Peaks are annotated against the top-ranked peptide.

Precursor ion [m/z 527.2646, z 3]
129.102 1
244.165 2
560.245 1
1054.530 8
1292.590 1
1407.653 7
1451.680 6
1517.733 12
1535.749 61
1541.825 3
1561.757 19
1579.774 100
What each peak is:
y(12) 1451.680
y(1)-H2O 129.102
prec 1579.774
Leading candidate: KVRVESGYFSLEK + a calcium ion in place of two protons (+37.947 Da) (site open)
Match probability: 0.40
Lower-ranked matches: YHYKC[Carbamidomethyl]KHGYVPK (prob. 0.10); anything else (prob. 0.50)

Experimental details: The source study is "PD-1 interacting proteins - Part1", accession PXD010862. Origin (species): Mus musculus. Sample conditions: material: CD4+ effector T cells; extract: Strep-Tactin affinity purification of PD-1 complexes. Proteolysis: trypsin. Run on Orbitrap Fusion Lumos. Note that fragments of known charge are reported as if singly charged.